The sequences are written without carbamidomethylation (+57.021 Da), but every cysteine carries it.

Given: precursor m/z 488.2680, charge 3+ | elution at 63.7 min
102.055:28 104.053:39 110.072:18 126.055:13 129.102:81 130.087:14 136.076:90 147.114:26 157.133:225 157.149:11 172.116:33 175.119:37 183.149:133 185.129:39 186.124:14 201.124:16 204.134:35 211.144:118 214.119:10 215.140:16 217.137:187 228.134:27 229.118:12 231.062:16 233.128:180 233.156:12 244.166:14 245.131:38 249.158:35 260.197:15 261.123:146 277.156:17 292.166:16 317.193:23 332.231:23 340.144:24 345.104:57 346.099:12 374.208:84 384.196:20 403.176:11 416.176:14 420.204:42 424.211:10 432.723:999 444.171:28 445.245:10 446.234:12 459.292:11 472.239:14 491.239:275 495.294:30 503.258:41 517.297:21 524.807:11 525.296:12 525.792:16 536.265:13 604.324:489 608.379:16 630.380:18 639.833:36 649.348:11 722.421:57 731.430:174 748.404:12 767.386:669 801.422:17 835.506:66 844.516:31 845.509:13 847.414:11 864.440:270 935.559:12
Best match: AIDDNVLNIYKGK - 90%
PTMs: none; Chemical formula: C65H107N17O21; Calculated monoisotopic mass: 1461.7827 Da; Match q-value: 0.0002
Marked peaks: a2 157.133 | Imm-Y 136.076 | y1-H2O 129.102 | y7 835.506 | y6 722.421 | b2 185.129 | y11 2+ 639.833 | y2 204.134 | y4 495.294 | y1 147.114 | y3 332.231 | y5 608.379 | y1-NH3 130.087 | y2-H2O 186.124 | y9 2+ 524.807
Likely interfering peptide: AMHPVLEELKGQIGEAAR, charge 4, m/z 488.01; its peaks: y1 175.119 | y3 317.193 | b3 340.144 | y4 446.234 | y5 503.258 | b5 536.265 | b6 649.348 | y8 801.422

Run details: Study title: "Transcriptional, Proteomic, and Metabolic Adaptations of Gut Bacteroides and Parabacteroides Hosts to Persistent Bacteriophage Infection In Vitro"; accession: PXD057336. Pellets and lyophilized supernatants were lysed in SDS/TEAB, reduced with DTT, alkylated with IAA and trypsin-digested on S-Trap columns. 1D nanoLC-MS/MS ran on a 75 cm C18 column with a 140 min gradient on an Orbitrap Exploris 480, top-15 DDA. Digestion protease: trypsin. Acquisition: HCD on Orbitrap Exploris 480.